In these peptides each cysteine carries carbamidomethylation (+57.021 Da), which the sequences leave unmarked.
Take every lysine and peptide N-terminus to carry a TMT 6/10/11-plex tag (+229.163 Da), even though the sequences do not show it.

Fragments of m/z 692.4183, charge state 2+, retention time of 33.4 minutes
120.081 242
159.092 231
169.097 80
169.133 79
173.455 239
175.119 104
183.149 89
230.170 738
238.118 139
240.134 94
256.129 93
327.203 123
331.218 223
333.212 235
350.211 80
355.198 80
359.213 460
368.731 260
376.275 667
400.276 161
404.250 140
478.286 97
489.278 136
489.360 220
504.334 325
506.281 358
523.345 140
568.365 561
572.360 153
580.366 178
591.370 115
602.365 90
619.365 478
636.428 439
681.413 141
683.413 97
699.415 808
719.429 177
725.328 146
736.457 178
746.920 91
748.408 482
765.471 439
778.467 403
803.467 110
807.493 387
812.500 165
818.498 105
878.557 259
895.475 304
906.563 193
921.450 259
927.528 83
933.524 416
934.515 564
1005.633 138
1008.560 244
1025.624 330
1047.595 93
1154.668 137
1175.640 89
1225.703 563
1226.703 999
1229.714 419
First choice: EFIEFLK (0.99)
Formula: C62[13C]8H108N10[15N]2O16
Monoisotopic mass: 1382.8215 Da
Intensity explained: 37%
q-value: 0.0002
Source protein: Rab5 GDP/GTP exchange factor (RABGEF1, Q9UJ41)
Position in protein: 141-147
Order not shown by the fragments: none
Assigned peaks: imm F at 120.08 | tag ion at 230.17 | a1 at 331.22 | b1 at 359.21 | y1 at 376.28 | a2 at 478.29 | y2 at 489.36 | b2 at 506.28 | a3 at 591.37 | b3 at 619.37 | y3 at 636.43 | parent-H2O++ at 683.41 | b4 at 748.41 | y4 at 765.47 | y5 at 878.56 | b5 at 895.48 | b6 at 1008.56 | y6 at 1025.62

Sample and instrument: The origin of the sample is Homo sapiens. Recorded for this sample: material: sperm from semen; clinical group: normal. Protease used: trypsin. Spectra were recorded on Orbitrap Fusion using HCD fragmentation.